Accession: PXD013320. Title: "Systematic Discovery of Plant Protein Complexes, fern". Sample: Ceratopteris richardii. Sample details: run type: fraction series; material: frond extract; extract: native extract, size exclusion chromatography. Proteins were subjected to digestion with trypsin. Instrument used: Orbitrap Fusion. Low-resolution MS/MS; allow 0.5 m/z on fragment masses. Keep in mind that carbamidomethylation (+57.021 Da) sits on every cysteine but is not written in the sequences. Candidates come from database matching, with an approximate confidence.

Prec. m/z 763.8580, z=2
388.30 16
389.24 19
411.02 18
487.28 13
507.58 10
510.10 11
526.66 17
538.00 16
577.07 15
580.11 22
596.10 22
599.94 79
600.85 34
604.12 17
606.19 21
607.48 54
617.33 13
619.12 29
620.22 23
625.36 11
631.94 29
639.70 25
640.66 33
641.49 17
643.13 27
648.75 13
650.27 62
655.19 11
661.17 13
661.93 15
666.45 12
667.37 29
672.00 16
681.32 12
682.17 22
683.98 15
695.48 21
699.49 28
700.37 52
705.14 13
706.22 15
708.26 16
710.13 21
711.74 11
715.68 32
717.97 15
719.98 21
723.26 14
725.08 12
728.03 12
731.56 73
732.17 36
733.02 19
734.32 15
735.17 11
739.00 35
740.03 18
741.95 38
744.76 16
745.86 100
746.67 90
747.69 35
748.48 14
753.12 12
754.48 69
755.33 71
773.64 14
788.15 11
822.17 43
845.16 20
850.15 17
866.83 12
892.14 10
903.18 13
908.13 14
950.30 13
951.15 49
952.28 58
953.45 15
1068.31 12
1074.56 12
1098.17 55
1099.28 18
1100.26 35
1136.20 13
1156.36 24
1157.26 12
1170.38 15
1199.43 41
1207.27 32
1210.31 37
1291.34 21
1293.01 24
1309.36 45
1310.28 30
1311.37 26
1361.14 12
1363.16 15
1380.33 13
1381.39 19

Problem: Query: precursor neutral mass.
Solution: Computed: 1525.701 Da. Method: (m/z − 1.00728) × 2.

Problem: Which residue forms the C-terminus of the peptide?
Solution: K = lysine.

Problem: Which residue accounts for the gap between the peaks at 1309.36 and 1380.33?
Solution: With a residue mass of 71.04, alanine (A) matches the gap of 70.97.

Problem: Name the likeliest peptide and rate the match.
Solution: LDVTM[Oxidation]EDTM[Oxidation]AAVAK
Estimated probability: 99%
Other candidates: nothing close

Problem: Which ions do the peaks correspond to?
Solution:
606.19 y6
822.17 y8
951.15 y9
1098.17 y10
1199.43 y11
599.94 y11++
705.14 b6
1068.31 b9
1210.31 b11
1309.36 b12
1380.33 b13
411.02 b4-H2O
903.18 b8-H2O
1291.34 b12-H2O
754.48 precursor-H2O++
1099.28 y10 isotope
1310.28 b12 isotope

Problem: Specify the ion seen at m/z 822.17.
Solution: That's y8 at m/z 822.17, in other words the last 8 residues (DTMAAVAK), charge 1+.

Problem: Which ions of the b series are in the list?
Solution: b6, b9, b11, b12 and b13.

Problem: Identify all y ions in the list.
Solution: y6, y8, y9, y10 and y11.